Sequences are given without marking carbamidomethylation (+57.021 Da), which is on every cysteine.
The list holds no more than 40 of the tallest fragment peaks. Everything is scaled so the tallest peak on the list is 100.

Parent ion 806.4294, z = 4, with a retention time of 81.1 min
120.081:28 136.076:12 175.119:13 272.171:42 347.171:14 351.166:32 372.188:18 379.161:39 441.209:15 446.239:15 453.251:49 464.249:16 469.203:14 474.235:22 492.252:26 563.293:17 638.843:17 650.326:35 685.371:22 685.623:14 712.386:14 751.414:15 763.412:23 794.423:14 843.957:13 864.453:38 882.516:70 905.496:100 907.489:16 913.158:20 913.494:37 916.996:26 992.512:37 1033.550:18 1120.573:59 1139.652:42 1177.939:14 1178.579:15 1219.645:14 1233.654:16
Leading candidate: SGVGANPPNIHPLHPSFPLASVQPPHTLGQR
Estimated probability: 0.60
Alternatives: something else, 0.40
Measured neutral mass: 3221.688 Da
Peak annotations:
  175.119 y1
  905.496 y8
  453.251 y8^2+
  1033.550 y9
  1219.645 y11
  913.158 y25^3+
  372.188 b5
  907.489 y17-18^2+
  469.203 b6-17
  120.081 F immonium
  913.494 y25^3+ iso1

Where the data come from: The specimen is from Phaffia rhodozyma. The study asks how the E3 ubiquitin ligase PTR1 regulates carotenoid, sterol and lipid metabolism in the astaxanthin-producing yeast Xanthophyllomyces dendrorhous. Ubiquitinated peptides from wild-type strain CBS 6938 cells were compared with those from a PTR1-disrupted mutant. Experimental condition: strain: CBS 6938; material: cells; time: 12 h culture; extract: K-ε-GG ubiquitin remnant peptide enrichment. Enzyme: trypsin. MS/MS on Q Exactive HF-X, fragmentation by HCD.